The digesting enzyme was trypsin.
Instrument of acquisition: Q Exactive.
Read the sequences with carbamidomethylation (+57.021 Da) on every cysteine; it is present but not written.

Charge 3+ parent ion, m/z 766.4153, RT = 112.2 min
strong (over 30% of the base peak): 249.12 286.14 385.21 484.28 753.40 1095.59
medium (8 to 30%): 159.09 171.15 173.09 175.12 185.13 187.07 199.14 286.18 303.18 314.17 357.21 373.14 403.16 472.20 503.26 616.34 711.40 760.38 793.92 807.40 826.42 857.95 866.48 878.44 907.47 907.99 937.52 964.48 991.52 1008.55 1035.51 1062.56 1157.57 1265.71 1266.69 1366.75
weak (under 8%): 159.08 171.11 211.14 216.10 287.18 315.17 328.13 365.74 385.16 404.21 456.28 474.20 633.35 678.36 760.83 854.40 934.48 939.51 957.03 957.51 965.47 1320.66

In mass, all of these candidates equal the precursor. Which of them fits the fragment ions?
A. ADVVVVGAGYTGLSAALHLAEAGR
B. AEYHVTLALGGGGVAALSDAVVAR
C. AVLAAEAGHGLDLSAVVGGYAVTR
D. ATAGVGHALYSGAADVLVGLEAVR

Option: A; peptide: ADVVVVGAGYTGLSAALHLAEAGR. Counting the matched b and y ions gives 20 for A, 1 for B, 2 for C and 2 for D.

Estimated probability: 99%
Explained peaks: 159.08 (a2); 171.11 (internal GL); 171.15 (internal VV-28); 175.12 (y1); 185.13 (internal AL); 187.07 (b2); 199.14 (internal VV); 286.14 (b3); 303.18 (y3); 314.17 (internal DVV); 357.21 (a4); 385.21 (b4); 456.28 (a5); 484.28 (b5); 503.26 (y5); 616.34 (y6); 633.35 (y13(2+)); 711.40 (b8); 753.40 (y7); 793.92 (y16(2+)); 857.95 (y18(2+)); 866.48 (y8); 907.47 (y19(2+)); 937.52 (y9); 991.52 (y10-17); 1008.55 (y10); 1095.59 (y11); 1265.71 (y13); 1366.75 (y14)